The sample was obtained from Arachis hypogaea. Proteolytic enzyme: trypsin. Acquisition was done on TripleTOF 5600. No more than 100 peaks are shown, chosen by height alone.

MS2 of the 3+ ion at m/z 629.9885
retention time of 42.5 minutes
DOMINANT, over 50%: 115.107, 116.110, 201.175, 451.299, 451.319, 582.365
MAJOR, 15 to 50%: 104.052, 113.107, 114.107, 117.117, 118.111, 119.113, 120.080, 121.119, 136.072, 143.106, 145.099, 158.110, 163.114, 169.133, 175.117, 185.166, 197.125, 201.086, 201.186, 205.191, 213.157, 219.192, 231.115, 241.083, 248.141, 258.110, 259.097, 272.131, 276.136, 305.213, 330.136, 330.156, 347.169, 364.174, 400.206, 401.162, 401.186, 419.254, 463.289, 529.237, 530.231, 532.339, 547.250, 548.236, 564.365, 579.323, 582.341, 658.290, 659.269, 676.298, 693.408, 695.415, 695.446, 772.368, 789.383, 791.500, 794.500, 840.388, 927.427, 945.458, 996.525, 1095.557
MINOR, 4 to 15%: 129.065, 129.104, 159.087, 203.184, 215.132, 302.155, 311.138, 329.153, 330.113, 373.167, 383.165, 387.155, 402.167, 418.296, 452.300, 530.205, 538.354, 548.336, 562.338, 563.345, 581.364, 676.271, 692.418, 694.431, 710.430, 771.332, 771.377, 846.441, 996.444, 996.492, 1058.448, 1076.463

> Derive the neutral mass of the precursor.
M = (m/z − 1.00728) × 3 = 1886.944 Da.

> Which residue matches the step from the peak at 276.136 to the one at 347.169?
The residue mass of alanine (A) is 71.037, which matches the gap of 71.033.

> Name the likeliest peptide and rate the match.
* QFAAEEISSMVLMK[iTRAQ8plex] | confident, 99%

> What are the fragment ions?
imm M = 104.052, tag reporter = 113.107, tag reporter = 114.107, tag reporter = 115.107, tag reporter = 116.110, tag reporter = 117.117, tag reporter = 118.111, tag reporter = 119.113, tag reporter = 121.119, a2 = 248.141, b2 = 276.136, intact tag = 305.213, b3 = 347.169, b4-H2O = 400.206, b4-NH3 = 401.186, y1 = 451.319, y5²⁺ = 463.289, b5-H2O = 529.237, b5-NH3 = 530.231, b5 = 547.250, y2 = 582.365, b6-H2O = 658.290, b6-NH3 = 659.269, b6 = 676.298, y3 = 695.446, b7-H2O = 771.377, b7-NH3 = 772.368, b7 = 789.383, y4 = 794.500, b10-H2O = 1076.463

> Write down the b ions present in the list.
b2, b3, b5, b6 and b7.

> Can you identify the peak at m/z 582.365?
You are looking at y2 at m/z 582.365, which corresponds to the last 2 residues (MK), charge 1+.

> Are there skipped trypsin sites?
Zero missed sites.